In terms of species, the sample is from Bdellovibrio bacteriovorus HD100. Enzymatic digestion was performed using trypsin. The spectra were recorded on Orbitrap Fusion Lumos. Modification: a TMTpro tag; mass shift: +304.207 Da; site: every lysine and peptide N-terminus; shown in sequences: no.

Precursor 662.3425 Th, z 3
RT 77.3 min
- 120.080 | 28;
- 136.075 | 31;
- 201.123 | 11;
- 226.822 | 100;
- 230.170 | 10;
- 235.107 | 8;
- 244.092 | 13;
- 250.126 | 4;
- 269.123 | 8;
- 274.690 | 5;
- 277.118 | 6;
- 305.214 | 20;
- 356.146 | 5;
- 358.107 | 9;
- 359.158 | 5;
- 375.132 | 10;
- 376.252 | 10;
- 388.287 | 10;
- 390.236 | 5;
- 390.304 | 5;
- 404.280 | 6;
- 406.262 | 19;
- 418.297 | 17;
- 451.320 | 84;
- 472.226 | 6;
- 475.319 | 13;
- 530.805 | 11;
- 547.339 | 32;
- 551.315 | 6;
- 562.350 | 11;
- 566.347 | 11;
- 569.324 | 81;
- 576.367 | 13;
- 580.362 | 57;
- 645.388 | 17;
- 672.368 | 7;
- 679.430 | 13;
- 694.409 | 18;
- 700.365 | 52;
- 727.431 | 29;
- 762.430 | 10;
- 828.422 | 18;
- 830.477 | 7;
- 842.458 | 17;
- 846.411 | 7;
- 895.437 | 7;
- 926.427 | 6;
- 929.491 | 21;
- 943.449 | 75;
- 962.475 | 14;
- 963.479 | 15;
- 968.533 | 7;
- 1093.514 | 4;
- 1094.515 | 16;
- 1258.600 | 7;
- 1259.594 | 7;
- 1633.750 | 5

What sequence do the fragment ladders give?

Precursor m/z 662.3425, charge 3+, neutral mass 1984.006 Da.

The y series is read from the C-terminus and starts from water plus a proton (19.018):
y1 451.320: +432.302 = K(+304.21)
y2 580.362: +129.042 = E
y3 727.431: +147.069 = F
y4 842.458: +115.027 = D
y5 929.491: +87.033 = S
Final y -> MH+: 1055.52 = an unresolved gap

Reading the b ions from the N-terminus, with a proton (1.007) as the start:
b1 406.262: +405.255 = T with the terminal +304.21
b2 569.324: +163.062 = Y
b3 700.365: +131.041 = M
b4 828.422: +128.057 = Q
b5 943.449: +115.027 = D
b ion 1258.600: +315.151 = an unresolved gap
Whole peptide (MH+, less water) minus the last b ion: 708.40 = an unresolved gap

Joining the ladders at b 943.449 and y 929.491: 113.08 = L/I

The spectrum matches TYMQDLSDFEK, whose calculated mass is 1984.011 Da. Telling L from I takes more than these masses.

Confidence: 0.99
Peak identities:
mz,ion
120.080,imm(F)
136.075,imm(Y)
201.123,LS internal
244.092,QD internal
277.118,FE internal
305.214,intact tag
375.132,MQD internal
406.262,b1
451.320,y1
551.315,b2-H2O
562.350,y2-H2O
569.324,b2
580.362,y2
672.368,a3
700.365,b3
727.431,y3
828.422,b4
842.458,y4
926.427,b5-NH3
929.491,y5
943.449,b5
1258.600,b8
1259.594,b8 13C